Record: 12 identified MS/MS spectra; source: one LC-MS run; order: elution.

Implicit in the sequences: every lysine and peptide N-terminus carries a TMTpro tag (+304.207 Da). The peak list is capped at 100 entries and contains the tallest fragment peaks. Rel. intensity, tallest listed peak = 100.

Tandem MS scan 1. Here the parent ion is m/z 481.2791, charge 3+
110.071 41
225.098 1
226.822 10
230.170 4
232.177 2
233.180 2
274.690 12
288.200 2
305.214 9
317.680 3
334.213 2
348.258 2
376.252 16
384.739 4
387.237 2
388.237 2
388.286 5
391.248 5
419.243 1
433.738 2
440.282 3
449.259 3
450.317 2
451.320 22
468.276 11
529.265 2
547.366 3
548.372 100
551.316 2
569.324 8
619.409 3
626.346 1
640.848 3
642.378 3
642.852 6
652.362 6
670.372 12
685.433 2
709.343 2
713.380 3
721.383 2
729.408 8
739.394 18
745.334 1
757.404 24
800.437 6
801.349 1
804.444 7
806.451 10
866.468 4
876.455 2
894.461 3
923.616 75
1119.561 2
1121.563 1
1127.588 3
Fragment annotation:
  110.071 imm(H)
  225.098 internal SH
  274.690 y2++
  305.214 tag ion
  440.282 a1
  451.320 y1
  468.276 b1
  548.372 y2
  551.316 b2-H2O
  569.324 b2
  642.378 a3
  652.362 b3-H2O
  670.372 b3
  685.433 y3
  729.408 a4
  739.394 b4-H2O
  757.404 b4
  866.468 a5
  876.455 b5-H2O
  894.461 b5
Suggested sequence: YTTSHPK - very strong, 99%
Modifications: only the fixed ones
Chemical formula: C53[13C]14H106N12[15N]4O18
Theoretical neutral mass: 1440.8222 Da
Precursor mass error: -4.7 ppm
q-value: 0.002

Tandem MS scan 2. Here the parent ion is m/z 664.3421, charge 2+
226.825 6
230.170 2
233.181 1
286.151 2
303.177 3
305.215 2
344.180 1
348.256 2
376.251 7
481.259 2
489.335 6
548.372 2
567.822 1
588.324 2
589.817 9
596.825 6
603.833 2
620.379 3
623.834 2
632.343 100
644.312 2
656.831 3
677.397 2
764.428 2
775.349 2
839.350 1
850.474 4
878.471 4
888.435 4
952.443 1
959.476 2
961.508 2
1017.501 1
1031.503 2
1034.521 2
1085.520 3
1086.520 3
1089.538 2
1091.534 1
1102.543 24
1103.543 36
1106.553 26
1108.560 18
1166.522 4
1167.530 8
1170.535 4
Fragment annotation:
  286.151 y2-NH3
  303.177 y2
  305.215 tag ion
  348.256 a1
  376.251 b1
  489.335 b2
  620.379 b3
  632.343 precursor-CH4SO++
  644.312 y6-CH4SO
  677.397 b4
  764.428 b5
  775.349 y7-CH4SO
  839.350 y7
  850.474 a6
  878.471 b6
  888.435 y8-CH4SO
  961.508 b7-CH4SO
Suggested sequence: ALMGSNM(+15.99)QR - strong, 90%
Modifications: oxidation on M7
Chemical formula: C47[13C]7H95N15[15N]2O17S2
Theoretical neutral mass: 1326.6709 Da
Precursor mass error: -0.9 ppm
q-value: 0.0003

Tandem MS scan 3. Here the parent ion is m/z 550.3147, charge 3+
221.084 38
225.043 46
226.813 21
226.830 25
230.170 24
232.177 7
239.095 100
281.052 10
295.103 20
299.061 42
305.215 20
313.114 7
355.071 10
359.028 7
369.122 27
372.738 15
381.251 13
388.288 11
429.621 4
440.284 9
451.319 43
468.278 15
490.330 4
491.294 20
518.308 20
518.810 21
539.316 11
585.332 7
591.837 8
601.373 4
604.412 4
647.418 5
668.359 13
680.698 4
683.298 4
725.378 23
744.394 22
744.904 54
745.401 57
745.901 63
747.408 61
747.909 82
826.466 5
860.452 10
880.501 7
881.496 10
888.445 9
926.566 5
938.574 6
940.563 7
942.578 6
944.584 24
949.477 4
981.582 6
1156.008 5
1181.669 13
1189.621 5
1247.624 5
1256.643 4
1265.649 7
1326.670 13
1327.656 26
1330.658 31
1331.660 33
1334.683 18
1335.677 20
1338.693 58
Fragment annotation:
  305.215 tag ion
  372.738 y4-NH3++
  381.251 y4++
  440.284 a1
  468.278 b1
  491.294 y6++
  539.316 b2
  647.418 y3-NH3
  668.359 b3
  725.378 b4
  860.452 a5
  888.445 b5
  981.582 y6
  1181.669 y8
Suggested sequence: YAEGYPGKR - strong, 90%
Modifications: only the fixed ones
Chemical formula: C63[13C]14H119N15[15N]4O20
Theoretical neutral mass: 1647.9230 Da
Precursor mass error: -0.4 ppm
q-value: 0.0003

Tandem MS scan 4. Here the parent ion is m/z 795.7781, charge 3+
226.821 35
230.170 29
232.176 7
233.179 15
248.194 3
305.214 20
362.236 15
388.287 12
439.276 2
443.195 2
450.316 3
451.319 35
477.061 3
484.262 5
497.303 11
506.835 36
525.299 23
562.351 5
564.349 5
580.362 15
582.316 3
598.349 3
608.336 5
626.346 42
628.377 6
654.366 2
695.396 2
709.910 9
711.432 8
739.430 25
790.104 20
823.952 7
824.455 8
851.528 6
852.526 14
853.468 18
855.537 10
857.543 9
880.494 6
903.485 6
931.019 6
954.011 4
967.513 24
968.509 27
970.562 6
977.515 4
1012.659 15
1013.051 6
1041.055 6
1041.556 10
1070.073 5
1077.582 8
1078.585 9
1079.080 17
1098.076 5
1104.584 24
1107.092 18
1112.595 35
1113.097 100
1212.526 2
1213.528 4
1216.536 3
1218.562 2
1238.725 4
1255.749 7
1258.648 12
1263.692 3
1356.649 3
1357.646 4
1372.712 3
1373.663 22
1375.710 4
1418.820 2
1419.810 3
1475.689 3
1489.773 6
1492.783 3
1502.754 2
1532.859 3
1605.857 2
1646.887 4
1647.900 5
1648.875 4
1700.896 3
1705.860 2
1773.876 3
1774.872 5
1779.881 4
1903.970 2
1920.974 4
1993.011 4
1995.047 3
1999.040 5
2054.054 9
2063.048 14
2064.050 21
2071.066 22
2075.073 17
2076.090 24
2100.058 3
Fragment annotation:
  305.214 tag ion
  362.236 b1
  451.319 y1
  497.303 a2
  506.835 y3++
  525.299 b2
  562.351 y2-H2O
  564.349 y4++
  580.362 y2
  598.349 a3
  608.336 b3-H2O
  626.346 b3
  628.377 y5++
  709.910 y6++
  711.432 a4
  739.430 b4
  790.104 precursor-NH3+++
  823.952 y8++
  824.455 y8++ isotope
  853.468 b5
  880.494 y9++
  903.485 b10++
  931.019 y10++
  967.513 b6
  968.509 b6 isotope
  1012.659 y3
  1238.725 y5-NH3
  1255.749 y5
  1258.648 b8
  1356.649 b9-NH3
  1357.646 b9-NH3 isotope
  1373.663 b9
  1418.820 y6
  1532.859 y7
  1646.887 y8
  1647.900 y8 isotope
Suggested sequence: GYTINNYQDKEK - very strong, 99%
Modifications: only the fixed ones
Chemical formula: C88[13C]21H172N20[15N]6O32
Theoretical neutral mass: 2384.3158 Da
Precursor mass error: -1.4 ppm
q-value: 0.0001

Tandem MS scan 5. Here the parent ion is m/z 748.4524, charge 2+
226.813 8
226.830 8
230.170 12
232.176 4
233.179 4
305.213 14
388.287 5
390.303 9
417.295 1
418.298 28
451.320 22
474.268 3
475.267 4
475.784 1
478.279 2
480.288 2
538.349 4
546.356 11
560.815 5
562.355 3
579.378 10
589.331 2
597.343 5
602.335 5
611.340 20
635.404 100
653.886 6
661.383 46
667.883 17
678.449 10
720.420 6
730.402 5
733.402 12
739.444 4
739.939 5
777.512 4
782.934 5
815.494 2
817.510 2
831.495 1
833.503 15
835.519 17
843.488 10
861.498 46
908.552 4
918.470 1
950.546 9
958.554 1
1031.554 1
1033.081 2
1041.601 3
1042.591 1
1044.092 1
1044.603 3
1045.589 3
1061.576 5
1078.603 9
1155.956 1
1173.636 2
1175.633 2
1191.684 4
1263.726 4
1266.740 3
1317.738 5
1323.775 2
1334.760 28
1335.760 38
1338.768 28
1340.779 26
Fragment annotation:
  305.213 tag ion
  390.303 a1
  418.298 b1
  451.320 y1
  538.349 y2
  546.356 b2
  635.404 y3
  661.383 b3
  730.402 b4-H2O
  739.444 precursor-H2O++
  739.939 precursor-NH3++
  817.510 y5-H2O
  833.503 a5
  835.519 y5
  843.488 b5-H2O
  861.498 b5
  950.546 y6
  958.554 b6
  1045.589 b7
  1061.576 y7-NH3
  1078.603 y7
Suggested sequence: LQDSLPSK - very strong, 99%
Modifications: only the fixed ones
Chemical formula: C54[13C]14H116N12[15N]4O20
Theoretical neutral mass: 1494.8903 Da
Precursor mass error: -0.0 ppm
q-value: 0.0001

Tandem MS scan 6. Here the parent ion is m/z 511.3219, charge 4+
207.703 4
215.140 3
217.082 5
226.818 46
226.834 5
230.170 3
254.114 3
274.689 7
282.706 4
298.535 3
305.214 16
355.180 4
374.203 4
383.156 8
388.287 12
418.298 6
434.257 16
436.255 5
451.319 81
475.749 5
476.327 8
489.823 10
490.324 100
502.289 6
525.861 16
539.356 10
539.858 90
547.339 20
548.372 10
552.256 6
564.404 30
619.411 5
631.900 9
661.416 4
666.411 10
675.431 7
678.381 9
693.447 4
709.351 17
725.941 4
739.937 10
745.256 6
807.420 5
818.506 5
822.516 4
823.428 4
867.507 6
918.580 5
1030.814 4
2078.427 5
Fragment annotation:
  217.082 internal SE
  282.706 y2++
  305.214 tag ion
  434.257 b1
  451.319 y1
  490.324 b3++
  539.858 b4++
  547.339 b2
  564.404 y2
  631.900 b6++
  666.411 b7-H2O++
  675.431 y3-H2O
  693.447 y3
  739.937 b8++
  867.507 y5
Suggested sequence: ELKVPSSELK - very strong, 99%
Modifications: only the fixed ones
Chemical formula: C74[13C]21H163N15[15N]6O26
Theoretical neutral mass: 2041.2605 Da
Precursor mass error: -1.0 ppm
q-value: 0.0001

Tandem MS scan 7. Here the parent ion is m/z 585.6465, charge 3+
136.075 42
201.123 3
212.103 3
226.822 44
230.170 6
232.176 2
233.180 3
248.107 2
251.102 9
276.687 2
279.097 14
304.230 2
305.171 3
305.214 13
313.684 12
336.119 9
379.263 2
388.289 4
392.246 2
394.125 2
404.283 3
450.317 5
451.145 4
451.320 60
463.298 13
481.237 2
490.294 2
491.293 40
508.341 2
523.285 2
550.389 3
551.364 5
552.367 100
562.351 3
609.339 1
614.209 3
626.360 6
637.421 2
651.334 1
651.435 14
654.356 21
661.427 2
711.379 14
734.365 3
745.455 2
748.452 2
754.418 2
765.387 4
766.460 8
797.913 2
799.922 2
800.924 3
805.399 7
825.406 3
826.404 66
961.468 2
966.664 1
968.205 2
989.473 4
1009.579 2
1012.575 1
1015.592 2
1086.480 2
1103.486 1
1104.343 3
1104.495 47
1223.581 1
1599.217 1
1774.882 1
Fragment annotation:
  136.075 imm(Y)
  201.123 internal VT
  251.102 internal DY-CO
  276.687 y2++
  279.097 internal DY
  305.214 tag ion
  336.119 internal YGD
  394.125 internal DYD
  451.145 internal GDYD
  451.320 y1
  463.298 a1
  491.293 b1
  552.367 y2
  626.360 a2
  651.435 y3
  654.356 b2
  711.379 b3
  748.452 y4-H2O
  766.460 y4
  826.404 b4
  961.468 a5
  989.473 b5
  1086.480 b6-H2O
  1104.495 b6
Suggested sequence: WYGDYDVTK - very strong, 99%
Modifications: only the fixed ones
Chemical formula: C70[13C]14H121N13[15N]4O23
Theoretical neutral mass: 1753.9172 Da
Precursor mass error: +0.2 ppm
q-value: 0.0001

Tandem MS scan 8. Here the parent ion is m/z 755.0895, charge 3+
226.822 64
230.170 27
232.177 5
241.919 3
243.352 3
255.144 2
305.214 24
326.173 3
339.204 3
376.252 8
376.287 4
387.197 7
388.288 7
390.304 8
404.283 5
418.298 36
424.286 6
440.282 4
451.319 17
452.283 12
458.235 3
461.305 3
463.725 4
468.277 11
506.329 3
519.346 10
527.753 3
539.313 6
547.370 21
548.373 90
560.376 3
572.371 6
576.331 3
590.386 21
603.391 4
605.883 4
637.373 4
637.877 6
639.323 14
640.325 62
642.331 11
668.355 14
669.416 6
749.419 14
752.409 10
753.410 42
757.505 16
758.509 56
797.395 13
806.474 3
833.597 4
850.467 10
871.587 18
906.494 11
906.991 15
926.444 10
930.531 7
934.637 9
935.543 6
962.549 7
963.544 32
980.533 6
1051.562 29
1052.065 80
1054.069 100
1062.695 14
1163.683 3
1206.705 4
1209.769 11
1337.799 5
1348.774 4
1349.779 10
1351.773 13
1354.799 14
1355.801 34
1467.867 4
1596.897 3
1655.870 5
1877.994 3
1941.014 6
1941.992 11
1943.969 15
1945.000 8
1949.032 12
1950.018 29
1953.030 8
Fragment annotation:
  305.214 tag ion
  424.286 a1
  452.283 b1
  539.313 b2
  590.386 y2-NH3
  668.355 b3
  669.416 y9++
  749.419 precursor-NH3+++
  797.395 b4
  833.597 y4
  906.494 y13++
  906.991 y13++ isotope
  926.444 b5
  934.637 y5
  1062.695 y7
  1209.769 y8
Suggested sequence: FSEEEQFGATIIKR - strong, 90%
Modifications: only the fixed ones
Chemical formula: C90[13C]14H165N21[15N]4O30
Theoretical neutral mass: 2262.2505 Da
Precursor mass error: -1.7 ppm
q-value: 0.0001
Probably co-isolated: YGDIPLPK [z=2] - y1 451.319, y2 548.373, b3 640.325, b4 753.410, y4 758.509, b5 850.467, b6 963.544

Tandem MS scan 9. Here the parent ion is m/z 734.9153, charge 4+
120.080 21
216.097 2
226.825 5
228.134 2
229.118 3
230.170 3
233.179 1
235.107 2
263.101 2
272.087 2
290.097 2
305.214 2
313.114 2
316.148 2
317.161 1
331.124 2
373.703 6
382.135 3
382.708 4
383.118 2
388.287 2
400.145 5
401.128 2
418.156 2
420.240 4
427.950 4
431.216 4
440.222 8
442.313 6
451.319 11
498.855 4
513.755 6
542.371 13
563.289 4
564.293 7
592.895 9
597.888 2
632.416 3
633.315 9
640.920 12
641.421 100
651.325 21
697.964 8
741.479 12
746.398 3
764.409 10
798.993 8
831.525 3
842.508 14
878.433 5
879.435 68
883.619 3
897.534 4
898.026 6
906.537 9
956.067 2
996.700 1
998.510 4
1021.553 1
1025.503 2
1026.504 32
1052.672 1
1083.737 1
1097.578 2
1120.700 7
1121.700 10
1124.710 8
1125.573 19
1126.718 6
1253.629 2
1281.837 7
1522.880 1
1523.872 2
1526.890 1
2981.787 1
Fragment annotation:
  120.080 imm(F)
  216.097 internal QS
  228.134 internal VQ
  229.118 internal ID
  235.107 internal DF-CO
  263.101 internal DF
  272.087 internal SDS-H2O
  290.097 internal SDS
  305.214 tag ion
  313.114 internal QSD-H2O
  316.148 internal SID
  331.124 internal QSD
  418.156 internal QSDS
  420.240 b1
  427.950 y6+++
  442.313 y2++
  451.319 y1
  498.855 y3++
  542.371 y4++
  564.293 b3
  592.895 y5++
  632.416 y6-H2O++
  633.315 b4-H2O
  641.421 y6++
  651.325 b4
  697.964 y7++
  741.479 y8++
  746.398 b5-H2O
  764.409 b5
  798.993 y9++
  831.525 internal PTSLK
  842.508 y10++
  879.435 b6
  883.619 y2
  897.534 y11-H2O++
  898.026 y11-NH3++
  906.537 y11++
  956.067 y12++
  996.700 y3
  998.510 a7
  1026.504 b7
  1083.737 y4
  1097.578 a8
  1125.573 b8
  1253.629 b9
  1281.837 y6
Suggested sequence: DGSSIDFVQSDSLPTSLKK - very strong, 99%
Modifications: only the fixed ones
Chemical formula: C111[13C]21H217N25[15N]6O42
Theoretical neutral mass: 2935.6324 Da
Precursor mass error: -0.1 ppm
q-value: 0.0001

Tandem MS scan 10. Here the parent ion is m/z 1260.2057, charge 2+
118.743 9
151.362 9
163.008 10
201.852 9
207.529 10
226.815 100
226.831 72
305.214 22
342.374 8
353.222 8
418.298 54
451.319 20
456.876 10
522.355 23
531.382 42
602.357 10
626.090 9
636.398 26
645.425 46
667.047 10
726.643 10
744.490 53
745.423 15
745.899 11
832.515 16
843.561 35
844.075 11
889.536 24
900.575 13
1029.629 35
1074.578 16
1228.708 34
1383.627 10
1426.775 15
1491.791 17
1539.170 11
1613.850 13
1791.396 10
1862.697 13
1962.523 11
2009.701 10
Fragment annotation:
  305.214 tag ion
  418.298 b1
  451.319 y1
  522.355 y2
  531.382 b2
  636.398 y3
  645.425 b3
  744.490 b4
  745.899 y11++
  832.515 y5
  843.561 b5
  889.536 y6
  900.575 b6
  1029.629 b7
  1426.775 y11-CH4SO
  1613.850 b12-NH3
Suggested sequence: IINVVGEPIDEM(+15.99)GPVNAK - very strong, 99%
Modifications: oxidation on M12
Chemical formula: C99[13C]14H189N23[15N]4O34S
Theoretical neutral mass: 2518.3962 Da
Precursor mass error: +0.3 ppm
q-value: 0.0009

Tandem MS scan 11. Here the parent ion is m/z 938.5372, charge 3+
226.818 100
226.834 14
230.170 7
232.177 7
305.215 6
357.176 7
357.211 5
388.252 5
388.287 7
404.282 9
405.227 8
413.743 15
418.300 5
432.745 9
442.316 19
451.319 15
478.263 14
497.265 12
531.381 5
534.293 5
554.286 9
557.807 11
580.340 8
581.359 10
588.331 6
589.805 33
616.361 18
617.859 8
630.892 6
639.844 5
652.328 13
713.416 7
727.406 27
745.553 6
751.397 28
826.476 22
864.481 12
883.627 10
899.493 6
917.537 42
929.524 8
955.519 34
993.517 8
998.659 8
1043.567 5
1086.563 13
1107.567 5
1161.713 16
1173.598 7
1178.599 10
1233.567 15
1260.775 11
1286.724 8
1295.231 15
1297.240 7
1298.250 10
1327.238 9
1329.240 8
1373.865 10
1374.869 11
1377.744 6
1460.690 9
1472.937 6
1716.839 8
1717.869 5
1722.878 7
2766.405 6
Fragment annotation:
  305.215 tag ion
  357.176 internal LEN
  442.316 y2++
  451.319 y1
  581.359 y4++
  588.331 b3-CH4SO
  630.892 y5++
  652.328 b3
  751.397 b4
  864.481 b5
  883.627 y2
  929.524 b6-CH4SO
  993.517 b6
  998.659 y3
  1043.567 b7-CH4SO
  1107.567 b7
  1161.713 y4
  1178.599 b8
  1260.775 y5
  1373.865 y6
  1374.869 y6 isotope
  1472.937 y7
Suggested sequence: M(+15.99)EAVLENAYVLVYDKK - very strong, 99%
Modifications: oxidation on M1
Chemical formula: C110[13C]21H212N22[15N]6O36S
Theoretical neutral mass: 2812.5866 Da
Precursor mass error: +1.1 ppm
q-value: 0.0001

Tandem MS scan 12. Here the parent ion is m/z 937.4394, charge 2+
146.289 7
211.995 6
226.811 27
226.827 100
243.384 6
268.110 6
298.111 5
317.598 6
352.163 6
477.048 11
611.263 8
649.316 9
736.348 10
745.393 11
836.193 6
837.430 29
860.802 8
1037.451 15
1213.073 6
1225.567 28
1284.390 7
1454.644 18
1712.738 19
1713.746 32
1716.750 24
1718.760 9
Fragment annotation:
  611.263 y5
  649.316 b3
  736.348 b4
  837.430 y7
  1037.451 b6
  1225.567 y10
  1454.644 y12
Suggested sequence: DNDSWDLLSSMMR - strong, 90%
Modifications: only the fixed ones
Chemical formula: C72[13C]7H125N19[15N]2O27S2
Theoretical neutral mass: 1872.8671 Da
Precursor mass error: -1.5 ppm
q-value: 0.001

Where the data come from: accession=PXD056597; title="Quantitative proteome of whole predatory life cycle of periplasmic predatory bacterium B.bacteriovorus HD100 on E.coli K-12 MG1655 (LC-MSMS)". organism=Bdellovibrio bacteriovorus HD100. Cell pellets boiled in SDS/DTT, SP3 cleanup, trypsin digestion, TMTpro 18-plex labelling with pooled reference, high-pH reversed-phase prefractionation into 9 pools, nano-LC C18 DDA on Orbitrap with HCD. Recorded for this sample: strain: HD100 and K-12 MG1655; material: cell pellet; genotype: wild type; medium: Ca/HEPES buffer. Digestion of the proteins employed trypsin. Instrument = Orbitrap Fusion Lumos.